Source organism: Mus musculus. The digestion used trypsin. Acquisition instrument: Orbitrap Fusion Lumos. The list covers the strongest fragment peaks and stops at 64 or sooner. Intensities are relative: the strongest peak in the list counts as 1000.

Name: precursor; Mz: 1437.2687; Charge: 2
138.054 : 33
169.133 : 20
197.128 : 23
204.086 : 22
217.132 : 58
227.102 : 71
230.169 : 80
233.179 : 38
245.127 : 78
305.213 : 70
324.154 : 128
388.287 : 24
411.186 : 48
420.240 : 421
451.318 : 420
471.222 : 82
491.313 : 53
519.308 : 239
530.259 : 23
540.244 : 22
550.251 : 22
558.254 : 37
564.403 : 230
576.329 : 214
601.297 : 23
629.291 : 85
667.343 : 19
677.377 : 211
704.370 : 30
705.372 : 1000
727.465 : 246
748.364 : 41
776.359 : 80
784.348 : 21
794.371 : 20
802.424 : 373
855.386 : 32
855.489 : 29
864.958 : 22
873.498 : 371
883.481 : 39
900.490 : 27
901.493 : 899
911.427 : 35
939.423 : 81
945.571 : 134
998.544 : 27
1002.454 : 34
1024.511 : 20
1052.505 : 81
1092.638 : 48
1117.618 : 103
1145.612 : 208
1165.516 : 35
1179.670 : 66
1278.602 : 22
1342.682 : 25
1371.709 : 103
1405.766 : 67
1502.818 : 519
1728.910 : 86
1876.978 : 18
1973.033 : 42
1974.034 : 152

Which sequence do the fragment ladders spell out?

The precursor ion (m/z 1437.2687, charge 2+) has a neutral mass of 2872.523 Da.

y-ion series, C-terminus onward, starting at 19.018 (water plus a proton):
y1 451.318: +432.300 = K(+304.21)
y2 564.403: +113.085 = L/I
y3 727.465: +163.062 = Y
y5 945.571: +218.106 = perhaps A + F (order unknown)
y6 1092.638: +147.067 = F
y7 1179.670: +87.032 = S
y9 1405.766: +226.096 = perhaps E + P (order unknown)
y10 1502.818: +97.052 = P
y12 1728.910: +226.092 = perhaps E + P (order unknown)
y14 1973.033: +244.123 = perhaps F + P, or L/I + M (order unknown)
Delta mass, final y ion to intact peptide (MH+): 900.50 = a gap (residues unknown)

The b ladder begins at 1.007 (a proton) and is read from the N-terminus:
b1 420.240: +419.233 = D with the terminal +304.21
b2 519.308: +99.068 = V
b3 576.329: +57.021 = G
b4 705.372: +129.043 = E
b5 802.424: +97.052 = P
b6 901.493: +99.069 = V
b7 998.544: +97.051 = P
b8 1145.612: +147.068 = F
b10 1371.709: +226.097 = perhaps E + P (order unknown)

Sequence with mass gaps: (tmtpro)-DVGEPVPF<gap 226.097>P<gap 226.096>SF<gap 218.106>YLK(tmtpro). L = Leu or Ile.

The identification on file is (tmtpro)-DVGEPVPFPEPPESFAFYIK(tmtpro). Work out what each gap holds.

Gap 226.097 -> PE (226.095)
Gap 226.096 -> PE (226.095)
Gap 218.106 -> AF (218.106)
Its calculated mass is 2872.518 Da, and the precursor gives 2872.523.

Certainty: near certain, 99%
Peak identities:
705.372  b4
901.493  b6
1502.818  y10
420.240  b1
451.318  y1
802.424  b5
873.498  a6
727.465  y3
519.308  b2
564.403  y2
576.329  b3
677.377  a4
1145.612  b8
945.571  y5
324.154  int. PEP
1371.709  b10
1117.618  a8
1728.910  y12
629.291  int. PPESFA
471.222  int. PFPE
245.127  int. PF
227.102  int. EP
305.213  whole tag
1405.766  y9
1179.670  y7
217.132  int. PF-CO
491.313  a2
411.186  int. PPES
1092.638  y6
1973.033  y14
883.481  b6-H2O
558.254  int. PPESF
998.544  b7
197.128  int. PV
864.958  y12^2+
550.251  int. PEPPE
169.133  int. PV-CO
667.343  int. PVPFPE